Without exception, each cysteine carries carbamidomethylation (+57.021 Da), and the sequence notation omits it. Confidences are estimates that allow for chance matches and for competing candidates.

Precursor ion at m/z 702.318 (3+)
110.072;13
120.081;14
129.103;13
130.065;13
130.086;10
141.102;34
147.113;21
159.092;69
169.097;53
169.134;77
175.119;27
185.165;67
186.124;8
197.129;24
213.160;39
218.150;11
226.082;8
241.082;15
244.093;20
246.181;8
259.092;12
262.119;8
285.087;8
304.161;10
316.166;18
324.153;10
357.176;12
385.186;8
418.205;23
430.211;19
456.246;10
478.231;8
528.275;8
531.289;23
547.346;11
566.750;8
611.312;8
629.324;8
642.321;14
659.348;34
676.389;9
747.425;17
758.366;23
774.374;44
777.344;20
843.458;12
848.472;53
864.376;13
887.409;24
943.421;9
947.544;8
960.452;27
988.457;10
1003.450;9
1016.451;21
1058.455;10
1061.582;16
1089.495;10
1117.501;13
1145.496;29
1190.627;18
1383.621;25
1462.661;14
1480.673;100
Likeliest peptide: ERELTEEEEWDQLNER
ID confidence: 0.98
Next best: nothing close
Chemical formula: C87H133N25O36; Calculated mass: 2103.9345 Da; Matched intensity: 33%; Cleavages seen: 13 of 15; Neutral mass: 2103.932 Da; Order not fixed by the main ion series: R2-L4
Fragment ions:
| m/z | ion |
|---|---|
| 159.092 | immonium W |
| 774.374 | y6 |
| 659.348 | y5 |
| 1145.496 | b9 |
| 960.452 | y7 |
| 175.119 | y1 |
| 887.409 | b7 |
| 418.205 | y3 |
| 531.289 | y4 |
| 758.366 | b6 |
| 1016.451 | b8 |
| 642.321 | y5-NH3 |
| 1117.501 | a9 |
| 357.176 | internal-DQL |
| 304.161 | y2 |
| 988.457 | y15++ |
| 1089.495 | y8 |
| 943.421 | y7-NH3 |
| 611.312 | b5-H2O |
| 528.275 | b4 |
| 629.324 | b5 |

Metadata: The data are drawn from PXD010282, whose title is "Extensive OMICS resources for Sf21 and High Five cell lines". Species in the dataset: Spodoptera frugiperda and Trichoplusia ni. Sample details: strain: Sf21; material: cells; extract: tryptic peptides, high pH reversed-phase prefractionated; method: MaxQuant Andromeda peak list, HCD FTMS. Cleavage enzyme: trypsin. Where isotope peaks gave a fragment's charge, it was converted to its singly charged m/z.